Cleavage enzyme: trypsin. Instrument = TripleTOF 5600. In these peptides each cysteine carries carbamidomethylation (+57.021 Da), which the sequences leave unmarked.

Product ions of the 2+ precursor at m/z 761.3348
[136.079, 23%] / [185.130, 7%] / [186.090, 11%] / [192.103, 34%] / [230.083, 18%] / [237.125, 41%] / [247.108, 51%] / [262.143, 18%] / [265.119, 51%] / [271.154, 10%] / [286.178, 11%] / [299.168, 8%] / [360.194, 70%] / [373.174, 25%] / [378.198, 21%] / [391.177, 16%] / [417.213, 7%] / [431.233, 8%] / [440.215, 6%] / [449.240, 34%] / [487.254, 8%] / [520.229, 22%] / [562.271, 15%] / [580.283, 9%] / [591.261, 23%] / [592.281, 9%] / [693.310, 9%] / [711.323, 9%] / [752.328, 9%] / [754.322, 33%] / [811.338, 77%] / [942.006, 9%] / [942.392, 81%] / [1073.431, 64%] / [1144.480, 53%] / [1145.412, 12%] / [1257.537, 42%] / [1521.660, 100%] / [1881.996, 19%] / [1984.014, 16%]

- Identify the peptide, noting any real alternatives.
  YTIAMMGYAEEDK (prob. 99%)

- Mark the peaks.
  - y2, 262.14
- y3, 391.18
- y4, 520.23
- y5, 591.26
- y6, 754.32
- y7, 811.34
- y8, 942.39
- y9, 1073.43
- y10, 1144.48
- y11, 1257.54
- b2, 265.12
- b3, 378.20
- b4, 449.24
- b5, 580.28
- b6, 711.32
- y3-H2O, 373.17
- b2-H2O, 247.11
- b3-H2O, 360.19
- b4-H2O, 431.23
- b5-H2O, 562.27
- b6-H2O, 693.31
- a2, 237.13
- prec-H2O^2+, 752.33
- prec, 1521.66
- internal IA, 185.13
- internal TIA, 286.18

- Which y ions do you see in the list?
  y2, y3, y4, y5, y6, y7, y8, y9, y10 and y11.

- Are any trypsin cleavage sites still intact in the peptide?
  Missed sites: 0.